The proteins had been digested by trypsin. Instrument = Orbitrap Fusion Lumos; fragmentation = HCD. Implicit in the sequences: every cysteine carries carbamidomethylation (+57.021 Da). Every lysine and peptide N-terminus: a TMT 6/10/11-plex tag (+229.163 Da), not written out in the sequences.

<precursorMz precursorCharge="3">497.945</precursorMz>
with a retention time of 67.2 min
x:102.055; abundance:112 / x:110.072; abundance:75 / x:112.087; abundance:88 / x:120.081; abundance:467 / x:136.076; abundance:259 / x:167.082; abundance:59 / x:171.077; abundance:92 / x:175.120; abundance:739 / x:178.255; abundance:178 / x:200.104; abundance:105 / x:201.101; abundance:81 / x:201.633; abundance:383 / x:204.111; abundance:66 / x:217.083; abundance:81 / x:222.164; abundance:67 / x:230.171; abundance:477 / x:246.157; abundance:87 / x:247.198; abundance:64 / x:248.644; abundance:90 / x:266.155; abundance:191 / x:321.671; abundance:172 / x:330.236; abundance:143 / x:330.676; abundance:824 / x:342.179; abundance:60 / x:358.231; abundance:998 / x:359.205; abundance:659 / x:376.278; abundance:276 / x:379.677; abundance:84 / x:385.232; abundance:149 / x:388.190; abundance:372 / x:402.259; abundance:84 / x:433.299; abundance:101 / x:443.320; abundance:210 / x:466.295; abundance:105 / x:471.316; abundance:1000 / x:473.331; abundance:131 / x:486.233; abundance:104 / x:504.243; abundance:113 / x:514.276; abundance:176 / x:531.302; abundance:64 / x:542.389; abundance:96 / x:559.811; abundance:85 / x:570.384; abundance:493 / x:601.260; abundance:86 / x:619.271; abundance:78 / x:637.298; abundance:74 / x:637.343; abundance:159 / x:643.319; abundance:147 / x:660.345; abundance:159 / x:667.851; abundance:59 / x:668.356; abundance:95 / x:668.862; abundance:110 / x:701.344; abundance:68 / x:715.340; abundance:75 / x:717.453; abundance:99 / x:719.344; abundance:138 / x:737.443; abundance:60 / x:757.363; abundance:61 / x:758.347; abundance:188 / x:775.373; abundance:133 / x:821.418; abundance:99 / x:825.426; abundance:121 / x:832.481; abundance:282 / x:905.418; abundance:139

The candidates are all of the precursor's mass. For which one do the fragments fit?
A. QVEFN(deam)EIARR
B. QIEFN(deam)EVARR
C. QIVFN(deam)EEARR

C.

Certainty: confident
Explained peaks:
mz,ion
102.055,Imm-E
112.087,Imm-R-NH3
120.081,Imm-F
175.120,y1
201.633,y3²⁺
230.171,intact tag
266.155,y4²⁺
321.671,y5-H2O²⁺
330.236,a1
330.676,y5²⁺
358.231,b1
379.677,y6-NH3²⁺
385.232,y3-NH3
388.190,y6²⁺
402.259,y3
443.320,a2
471.316,b2
486.233,int EEAR
514.276,y4-NH3
531.302,y4
542.389,a3
570.384,b3
643.319,y5-NH3
660.345,y5
717.453,b4
757.363,y6-H2O
758.347,y6-NH3
775.373,y6
832.481,b5
905.418,y7-NH3